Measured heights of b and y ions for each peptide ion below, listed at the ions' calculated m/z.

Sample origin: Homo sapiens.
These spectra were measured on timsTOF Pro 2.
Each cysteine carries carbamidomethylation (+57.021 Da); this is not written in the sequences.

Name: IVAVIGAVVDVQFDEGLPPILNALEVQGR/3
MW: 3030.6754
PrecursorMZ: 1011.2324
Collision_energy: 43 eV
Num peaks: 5
360.199 712 y3
383.265 583 b4
624.408 574 b7
653.878 999 y12^2
1105.576 83 y20^2

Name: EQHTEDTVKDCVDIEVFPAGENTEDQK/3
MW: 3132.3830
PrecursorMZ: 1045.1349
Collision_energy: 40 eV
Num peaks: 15
544.746 632 y10^2
618.281 599 y11^2
779.328 470 b13^2
900.391 748 b15^2
940.401 387 b8
949.925 464 b16^2
991.433 303 y9
1023.460 722 b17^2
1033.455 999 y18^2
1088.485 245 y10
1136.015 148 b20^2
1235.554 354 y11
1257.558 64 b22^2
1319.595 528 y23^2
1334.622 451 y12

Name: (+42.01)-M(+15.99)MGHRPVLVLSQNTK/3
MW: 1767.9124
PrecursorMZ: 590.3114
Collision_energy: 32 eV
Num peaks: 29
321.094 203 b2
336.141 258 b5^2
362.203 409 y3
378.115 268 b3
384.668 460 b6^2
434.202 457 b7^2
490.262 312 y4
490.744 312 b8^2
540.278 333 b9^2
549.830 398 y10^2
577.294 937 y5
596.820 405 b10^2
627.880 398 y11^2
640.336 237 b11^2
671.275 189 b5
690.378 927 y6
696.410 594 y12^2
724.920 711 y13^2
761.387 508 b13^2
789.446 415 y7
790.440 999 y14^2
811.911 357 b14^2
867.396 144 b7
902.531 209 y8
980.480 199 b8
1001.599 203 y9
1079.549 158 b9
1098.652 203 y10
1192.633 179 b10

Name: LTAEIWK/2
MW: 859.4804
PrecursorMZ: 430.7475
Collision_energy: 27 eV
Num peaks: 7
286.176 358 b3
333.192 879 y2
415.219 247 b4
446.276 569 y3
575.319 231 y4
646.356 999 y5
747.404 832 y6

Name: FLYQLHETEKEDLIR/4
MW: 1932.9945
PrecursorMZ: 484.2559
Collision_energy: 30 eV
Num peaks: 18
261.160 393 b2
401.287 785 y3
466.237 723 b7^2
516.314 999 y4
566.796 648 y9^2
635.325 840 y10^2
645.330 613 b10^2
645.357 799 y5
691.867 517 y11^2
755.897 792 y12^2
767.365 400 b12^2
773.452 393 y6
837.428 999 y13^2
902.494 331 y7
931.467 489 b7
1003.542 317 y8
1132.584 276 y9
1269.643 613 y10

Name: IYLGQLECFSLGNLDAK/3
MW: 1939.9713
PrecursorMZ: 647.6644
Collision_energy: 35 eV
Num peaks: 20
277.155 225 b2
333.177 122 y3
390.239 128 b3
409.224 139 y8^2
446.261 110 y4
447.260 170 b4
560.304 156 y5
562.774 148 y10^2
575.319 268 b5
617.325 999 y6
688.403 102 b6
730.409 126 y7
817.441 557 y8
817.445 571 b7
964.510 235 y9
977.476 110 b8
1124.541 106 y10
1124.545 181 b9
1211.577 38 b10
1253.583 110 y11

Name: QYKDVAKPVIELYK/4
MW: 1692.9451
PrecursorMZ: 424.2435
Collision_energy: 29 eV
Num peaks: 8
310.176 920 y2
423.260 421 y3
552.303 675 y4
634.320 999 b5
665.387 587 y5
705.357 473 b6
764.455 350 y6
861.508 535 y7

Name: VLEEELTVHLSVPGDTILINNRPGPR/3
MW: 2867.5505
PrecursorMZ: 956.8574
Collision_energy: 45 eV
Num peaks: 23
462.262 589 y8^2
471.245 681 b4
518.804 60 y9^2
582.319 516 b10^2
582.347 225 y5
600.288 251 b5
625.870 661 y11^2
713.372 318 b6
760.421 926 y14^2
814.419 238 b7
853.471 357 y16^2
910.013 999 y17^2
978.542 522 y18^2
1028.077 715 y19^2
1050.547 284 b9
1078.600 847 y20^2
1135.142 576 y21^2
1163.631 509 b10
1250.663 377 b11
1250.733 337 y11
1264.185 457 y23^2
1270.690 60 b23^2
1328.706 708 y24^2

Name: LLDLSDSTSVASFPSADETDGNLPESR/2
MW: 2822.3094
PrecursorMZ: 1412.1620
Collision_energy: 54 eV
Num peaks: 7
845.425 515 b8
988.469 898 y9
1031.526 999 b10
1102.563 444 b11
1117.512 494 y10
1189.595 747 b12
1634.729 363 y15

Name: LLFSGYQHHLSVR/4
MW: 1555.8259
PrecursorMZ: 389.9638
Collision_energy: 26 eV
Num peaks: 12
274.187 292 y2
361.219 296 y3
374.714 550 y6^2
474.303 483 y4
520.275 576 y8^2
548.786 444 y9^2
592.302 999 y10^2
611.362 572 y5
665.836 343 y11^2
748.421 694 y6
876.480 174 y7
1096.565 267 y9